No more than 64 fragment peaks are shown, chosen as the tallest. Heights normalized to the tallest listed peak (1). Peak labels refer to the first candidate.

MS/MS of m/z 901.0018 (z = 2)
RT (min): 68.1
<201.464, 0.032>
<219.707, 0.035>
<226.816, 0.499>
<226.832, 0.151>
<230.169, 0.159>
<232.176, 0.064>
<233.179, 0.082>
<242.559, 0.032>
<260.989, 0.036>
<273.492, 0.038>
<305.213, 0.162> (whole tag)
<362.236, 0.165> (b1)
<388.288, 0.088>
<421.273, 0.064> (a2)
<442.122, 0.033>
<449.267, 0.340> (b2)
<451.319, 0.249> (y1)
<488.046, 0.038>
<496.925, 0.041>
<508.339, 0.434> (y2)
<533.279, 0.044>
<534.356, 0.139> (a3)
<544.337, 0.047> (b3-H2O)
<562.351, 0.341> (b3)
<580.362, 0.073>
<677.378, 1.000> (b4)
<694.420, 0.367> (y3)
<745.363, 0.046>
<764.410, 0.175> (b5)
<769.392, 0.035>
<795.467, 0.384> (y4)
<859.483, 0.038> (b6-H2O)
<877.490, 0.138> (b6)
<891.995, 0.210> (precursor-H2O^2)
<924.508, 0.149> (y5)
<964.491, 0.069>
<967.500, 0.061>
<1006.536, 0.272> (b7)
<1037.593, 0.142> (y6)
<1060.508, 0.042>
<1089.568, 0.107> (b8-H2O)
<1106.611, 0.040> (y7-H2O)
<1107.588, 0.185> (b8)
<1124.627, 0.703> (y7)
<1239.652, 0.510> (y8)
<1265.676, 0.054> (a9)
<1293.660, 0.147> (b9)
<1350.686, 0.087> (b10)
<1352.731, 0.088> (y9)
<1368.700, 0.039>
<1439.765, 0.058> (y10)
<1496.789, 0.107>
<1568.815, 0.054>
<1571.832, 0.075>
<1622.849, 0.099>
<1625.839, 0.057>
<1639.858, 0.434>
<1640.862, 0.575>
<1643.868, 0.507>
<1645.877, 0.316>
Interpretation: (tmtpro)-GSIN(deam)SLETWGK(tmtpro) - 99%
Modifications: a TMTpro tag on the N-terminus, deamidation on N4 and a TMTpro tag on K11
Chemical formula: C68[13C]14H131N15[15N]4O25
Calculated mass: 1799.9915 Da
Mass error: -1.3 ppm
Protein match: Small ribosomal subunit protein bS6 (rpsF, Q6MRP3)
Taxon: Bdellovibrio bacteriovorus
Measured neutral mass: 1799.989 Da
Residues whose order the peaks leave open: none

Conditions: Protein digestion was performed with trypsin. Instrument of acquisition: Orbitrap Fusion Lumos.